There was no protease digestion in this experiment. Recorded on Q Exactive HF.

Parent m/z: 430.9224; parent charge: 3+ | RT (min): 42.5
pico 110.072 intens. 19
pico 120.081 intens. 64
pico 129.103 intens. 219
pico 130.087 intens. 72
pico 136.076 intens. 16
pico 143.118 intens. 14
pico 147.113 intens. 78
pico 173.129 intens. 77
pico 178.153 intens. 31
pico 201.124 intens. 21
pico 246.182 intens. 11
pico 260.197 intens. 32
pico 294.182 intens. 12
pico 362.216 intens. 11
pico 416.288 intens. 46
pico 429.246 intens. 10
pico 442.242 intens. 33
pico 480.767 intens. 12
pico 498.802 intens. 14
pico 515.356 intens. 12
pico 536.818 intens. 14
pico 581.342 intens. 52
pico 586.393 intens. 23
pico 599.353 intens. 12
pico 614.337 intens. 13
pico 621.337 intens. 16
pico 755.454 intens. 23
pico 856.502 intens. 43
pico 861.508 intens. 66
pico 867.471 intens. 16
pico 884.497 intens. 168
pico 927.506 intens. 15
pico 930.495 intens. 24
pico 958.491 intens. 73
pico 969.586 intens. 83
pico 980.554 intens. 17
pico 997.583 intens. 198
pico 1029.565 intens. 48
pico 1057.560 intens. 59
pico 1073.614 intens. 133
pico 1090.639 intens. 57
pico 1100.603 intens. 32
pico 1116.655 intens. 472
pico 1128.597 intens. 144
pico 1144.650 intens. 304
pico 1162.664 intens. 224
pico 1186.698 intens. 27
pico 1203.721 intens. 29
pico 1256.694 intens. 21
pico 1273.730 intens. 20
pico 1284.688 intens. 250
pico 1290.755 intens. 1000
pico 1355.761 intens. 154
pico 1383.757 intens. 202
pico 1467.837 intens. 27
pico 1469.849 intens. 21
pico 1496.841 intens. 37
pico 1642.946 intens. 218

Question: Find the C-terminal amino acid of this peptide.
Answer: K (lysine).

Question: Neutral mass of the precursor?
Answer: 1289.745 Da, the result of (m/z minus 1.00728) times 3.

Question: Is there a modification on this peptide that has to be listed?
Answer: No modification to report.

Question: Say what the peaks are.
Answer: 120.08 imm. F, 129.10 y1-H2O, 130.09 y1-NH3, 147.11 y1, 173.13 a2, 201.12 b2, 294.18 y2, 480.77 y7-NH3 2+, 536.82 y8-H2O 2+, 581.34 b5-H2O, 599.35 b5, 755.45 b6, 856.50 a7, 867.47 b7-NH3, 884.50 b7, 969.59 a8, 980.55 b8-NH3, 997.58 b8, 1073.61 y8-NH3, 1090.64 y8, 1116.66 a9, 1144.65 b9, 1186.70 y9-NH3, 1203.72 y9, 1290.76 precursor

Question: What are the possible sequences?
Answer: SLLRERELFK, secure

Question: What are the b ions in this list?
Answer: b2, b5, b6, b7, b8 and b9.

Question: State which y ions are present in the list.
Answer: y1, y2, y8 and y9.